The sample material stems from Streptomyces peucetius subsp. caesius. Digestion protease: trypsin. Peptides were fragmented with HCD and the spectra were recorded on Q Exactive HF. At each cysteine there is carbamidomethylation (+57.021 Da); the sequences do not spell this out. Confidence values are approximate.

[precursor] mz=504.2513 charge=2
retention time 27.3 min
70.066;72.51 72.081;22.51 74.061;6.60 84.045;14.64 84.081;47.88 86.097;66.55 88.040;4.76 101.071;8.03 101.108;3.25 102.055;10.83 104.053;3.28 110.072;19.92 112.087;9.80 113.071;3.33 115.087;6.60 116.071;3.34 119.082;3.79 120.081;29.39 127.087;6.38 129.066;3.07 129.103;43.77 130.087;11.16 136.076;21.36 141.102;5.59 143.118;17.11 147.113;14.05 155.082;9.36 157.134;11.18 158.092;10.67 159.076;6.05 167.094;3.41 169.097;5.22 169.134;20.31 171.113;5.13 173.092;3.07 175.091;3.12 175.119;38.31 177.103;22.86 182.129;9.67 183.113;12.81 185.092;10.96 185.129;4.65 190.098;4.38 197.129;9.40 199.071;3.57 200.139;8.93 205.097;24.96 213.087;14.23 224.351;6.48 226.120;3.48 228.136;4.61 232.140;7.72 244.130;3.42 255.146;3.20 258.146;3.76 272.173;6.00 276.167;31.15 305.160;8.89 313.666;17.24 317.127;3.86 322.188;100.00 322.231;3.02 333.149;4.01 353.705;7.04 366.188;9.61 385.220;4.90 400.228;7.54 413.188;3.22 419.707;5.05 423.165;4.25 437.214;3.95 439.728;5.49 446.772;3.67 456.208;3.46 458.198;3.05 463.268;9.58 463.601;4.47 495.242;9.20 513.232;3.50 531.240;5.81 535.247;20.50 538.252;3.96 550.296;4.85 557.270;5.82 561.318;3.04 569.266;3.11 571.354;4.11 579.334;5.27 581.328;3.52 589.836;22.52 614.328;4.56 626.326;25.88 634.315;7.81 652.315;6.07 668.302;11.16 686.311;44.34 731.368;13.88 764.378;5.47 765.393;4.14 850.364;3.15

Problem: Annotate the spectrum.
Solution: 84.045 [Imm-E-H2O], 86.097 [Imm-L/I], 88.040 [Imm-D], 102.055 [a1], 112.087 [Imm-R-NH3], 120.081 [Imm-F], 158.092 [y1-NH3], 159.076 [a2], 175.119 [y1], 305.160 [y2-NH3], 322.188 [y2], 353.705 [y5(2+)], 385.220 [internal DRL], 437.214 [y3], 439.728 [y7(2+)], 458.198 [b4], 495.242 [p-H2O(2+)], 550.296 [y4], 668.302 [b6-H2O], 686.311 [b6]

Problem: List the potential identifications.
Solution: EGDRLDFR
How sure: 0.99

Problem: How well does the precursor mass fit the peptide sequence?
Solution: With a calculated m/z of 504.2489, the error comes to +4.8 ppm.

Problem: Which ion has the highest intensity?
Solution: The peak at m/z 322.188 is y2: the last 2 residues (FR), charge 1+.

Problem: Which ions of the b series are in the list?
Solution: b4 and b6.

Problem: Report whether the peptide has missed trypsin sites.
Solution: 1: after R4.